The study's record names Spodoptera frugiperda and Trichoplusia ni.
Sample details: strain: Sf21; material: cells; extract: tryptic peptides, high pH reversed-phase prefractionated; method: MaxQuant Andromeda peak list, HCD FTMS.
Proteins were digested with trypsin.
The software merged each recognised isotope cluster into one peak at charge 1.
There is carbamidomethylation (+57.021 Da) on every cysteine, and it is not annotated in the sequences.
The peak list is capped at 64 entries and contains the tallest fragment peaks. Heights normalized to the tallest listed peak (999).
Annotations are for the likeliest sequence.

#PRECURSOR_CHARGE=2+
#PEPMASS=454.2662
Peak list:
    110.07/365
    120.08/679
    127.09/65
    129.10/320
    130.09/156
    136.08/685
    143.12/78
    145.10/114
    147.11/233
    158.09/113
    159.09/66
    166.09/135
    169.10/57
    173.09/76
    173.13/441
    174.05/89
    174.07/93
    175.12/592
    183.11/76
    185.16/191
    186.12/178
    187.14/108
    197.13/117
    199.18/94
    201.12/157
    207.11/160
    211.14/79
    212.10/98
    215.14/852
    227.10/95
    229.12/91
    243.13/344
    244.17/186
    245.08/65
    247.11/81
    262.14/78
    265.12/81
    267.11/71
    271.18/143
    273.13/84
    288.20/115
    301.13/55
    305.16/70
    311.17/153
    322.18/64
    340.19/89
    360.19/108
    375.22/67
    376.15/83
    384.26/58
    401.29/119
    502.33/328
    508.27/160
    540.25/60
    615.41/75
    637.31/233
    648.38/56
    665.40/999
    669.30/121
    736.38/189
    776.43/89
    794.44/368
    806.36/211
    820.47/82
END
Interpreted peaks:
* 136.08 = Imm-Y
* 158.09 = y1-17
* 175.12 = y1
* 215.14 = a2
* 243.13 = b2
* 247.11 = YT-18 internal
* 265.12 = YT internal
* 271.18 = y2-17
* 288.20 = y2
* 384.26 = y3-17
* 401.29 = y3
* 502.33 = y4
* 648.38 = y5-17
* 665.40 = y5
* 776.43 = y6-18
* 794.44 = y6
Likeliest peptide: LEYTLLR, probability 99%
Modified residues: none
Molecular formula: C42H70N10O12
Monoisotopic mass: 906.5175 Da
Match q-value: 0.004
Neutral mass: 906.518 Da